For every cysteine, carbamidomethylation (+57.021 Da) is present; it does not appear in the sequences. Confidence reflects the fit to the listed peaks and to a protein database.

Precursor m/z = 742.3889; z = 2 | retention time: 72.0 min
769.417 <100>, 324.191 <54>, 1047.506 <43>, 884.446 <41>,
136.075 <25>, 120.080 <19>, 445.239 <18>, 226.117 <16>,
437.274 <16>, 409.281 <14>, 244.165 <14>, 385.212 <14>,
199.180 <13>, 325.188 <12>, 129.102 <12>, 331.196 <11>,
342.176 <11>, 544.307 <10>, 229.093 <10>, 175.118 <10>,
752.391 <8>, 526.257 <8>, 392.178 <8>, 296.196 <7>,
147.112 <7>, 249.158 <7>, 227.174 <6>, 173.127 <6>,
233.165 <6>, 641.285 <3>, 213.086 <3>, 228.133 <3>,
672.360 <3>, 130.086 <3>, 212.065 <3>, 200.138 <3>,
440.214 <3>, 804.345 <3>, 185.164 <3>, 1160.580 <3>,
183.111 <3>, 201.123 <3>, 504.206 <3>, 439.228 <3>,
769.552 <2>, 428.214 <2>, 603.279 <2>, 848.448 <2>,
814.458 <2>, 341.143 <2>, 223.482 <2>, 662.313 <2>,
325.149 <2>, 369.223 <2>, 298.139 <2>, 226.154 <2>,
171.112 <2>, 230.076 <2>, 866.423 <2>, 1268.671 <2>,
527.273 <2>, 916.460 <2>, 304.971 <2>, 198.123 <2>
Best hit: [Gln->pyro-Glu]-QVLLYDPQVNSPK (confidence 99%)
Modified residues: cyclisation to pyroglutamate on the N-terminus; Formula: C68H106N16O21; Mass error: -5.8 ppm; Share of listed intensity explained: 83%; Bond coverage: 10 of 12; From protein: Cullin-5 (Cul5, Q9D5V5); Residues: 646-658; Species: Mus musculus; Observed mass: 1482.763 Da
Annotation: y1-H2O+ 129.102 | y1-NH3+ 130.086 | imm. Y 136.075 | y1+ 147.112 | a2+ 183.111 | int. PQ-CO 198.123 | int. LL-CO 199.180 | int. QV-CO 200.138 | int. DP 213.086 | int. PQ 226.117 | y2-H2O+ 226.154 | int. LL 227.174 | int. QV 228.133 | y2+ 244.165 | a3+ 296.196 | b3+ 324.191 | int. PQV 325.188 | y3+ 331.196 | int. DPQ 341.143 | int. QVN 342.176 | y7++ 385.212 | int. LYD 392.178 | a4+ 409.281 | y4-NH3+ 428.214 | b4+ 437.274 | int. PQVN 439.228 | int. DPQV 440.214 | y4+ 445.239 | int. YDPQ 504.206 | int. PQVNS 526.257 | y5+ 544.307 | y6+ 672.360 | y7-NH3+ 752.391 | y7+ 769.417 | y8-H2O+ 866.423 | y8+ 884.446 | y9+ 1047.506 | y10+ 1160.580

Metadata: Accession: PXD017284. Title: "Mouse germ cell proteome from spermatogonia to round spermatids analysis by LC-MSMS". Biological source: Mus musculus. Recorded for this sample: material: male germ cells; fraction: fraction 3. The digest was prepared with trypsin. Acquisition details: instrument Q Exactive HF, fragmentation HCD.